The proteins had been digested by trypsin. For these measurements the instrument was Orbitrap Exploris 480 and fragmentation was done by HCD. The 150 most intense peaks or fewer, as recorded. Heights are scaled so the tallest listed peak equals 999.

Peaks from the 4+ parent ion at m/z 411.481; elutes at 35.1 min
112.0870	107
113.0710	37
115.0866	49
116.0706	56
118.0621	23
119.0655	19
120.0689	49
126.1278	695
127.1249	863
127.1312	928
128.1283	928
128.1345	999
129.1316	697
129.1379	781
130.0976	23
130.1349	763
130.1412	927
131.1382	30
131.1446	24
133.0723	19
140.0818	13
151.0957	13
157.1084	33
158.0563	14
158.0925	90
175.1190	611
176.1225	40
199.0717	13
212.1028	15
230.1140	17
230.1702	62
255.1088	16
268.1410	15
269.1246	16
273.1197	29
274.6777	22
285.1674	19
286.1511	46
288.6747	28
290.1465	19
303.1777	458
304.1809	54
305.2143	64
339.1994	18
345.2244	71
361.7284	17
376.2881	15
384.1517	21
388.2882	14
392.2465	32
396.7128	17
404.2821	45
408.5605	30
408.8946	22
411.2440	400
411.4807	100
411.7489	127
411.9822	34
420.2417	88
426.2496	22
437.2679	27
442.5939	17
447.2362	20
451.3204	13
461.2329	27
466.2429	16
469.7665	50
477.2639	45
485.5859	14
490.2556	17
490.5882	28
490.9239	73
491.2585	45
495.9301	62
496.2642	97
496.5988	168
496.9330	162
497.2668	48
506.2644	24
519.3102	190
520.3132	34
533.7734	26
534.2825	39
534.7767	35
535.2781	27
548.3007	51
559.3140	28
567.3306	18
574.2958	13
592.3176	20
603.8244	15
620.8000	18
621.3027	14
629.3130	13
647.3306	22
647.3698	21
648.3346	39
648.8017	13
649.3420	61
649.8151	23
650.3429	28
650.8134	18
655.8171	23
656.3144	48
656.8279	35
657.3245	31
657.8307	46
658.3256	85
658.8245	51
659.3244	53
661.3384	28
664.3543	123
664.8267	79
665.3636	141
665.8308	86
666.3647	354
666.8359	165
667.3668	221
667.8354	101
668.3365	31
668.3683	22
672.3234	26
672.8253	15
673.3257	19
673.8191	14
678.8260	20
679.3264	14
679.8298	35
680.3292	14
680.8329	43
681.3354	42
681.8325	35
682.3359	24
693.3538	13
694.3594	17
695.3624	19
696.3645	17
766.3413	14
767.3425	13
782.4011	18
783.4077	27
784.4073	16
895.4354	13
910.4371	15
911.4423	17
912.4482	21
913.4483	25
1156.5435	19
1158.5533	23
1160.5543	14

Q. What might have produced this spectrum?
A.
1) (+304.21)-DRESEK(+304.21)DR: secure

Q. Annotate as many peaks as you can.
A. imm. R-NH3 = 112.09, reporter = 126.13, reporter = 127.12, reporter = 127.13, reporter = 128.13, reporter = 128.13, reporter = 129.13, reporter = 129.14, reporter = 130.13, reporter = 130.14, reporter = 131.14, reporter = 131.14, y(1)-H2O = 157.11, y(1)-NH3 = 158.09, y(1) = 175.12, y(1) M+1 = 176.12, y(2)-NH3 = 273.12, b(2)(2+) = 288.67, y(2) = 290.15, whole tag = 305.21, y(3)(2+) = 361.73, a(1) = 392.25, b(4)(2+) = 396.71, y(7)(3+) = 408.56, y(7)(3+) M+1 = 408.89, precursor(4+) = 411.48, b(1) = 420.24, y(4)(2+) = 426.25, b(5)(2+) = 461.23, y(5)(2+) = 469.77, y(6)(2+) = 534.28, b(2)-NH3 = 559.31, y(7)-NH3(2+) = 603.82

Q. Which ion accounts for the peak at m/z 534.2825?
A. The peak at m/z 534.2825 is the ion y(6)(2+), which here means the last 6 residues (ESEKDR), charge 2+.

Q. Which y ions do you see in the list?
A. y1, y2, y3, y4, y5, y6 and y7.

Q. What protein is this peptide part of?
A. Pre-mRNA-processing factor 40 homolog A (PRPF40A, O75400), residues 900 to 907.

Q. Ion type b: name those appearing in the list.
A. b1, b2, b4 and b5.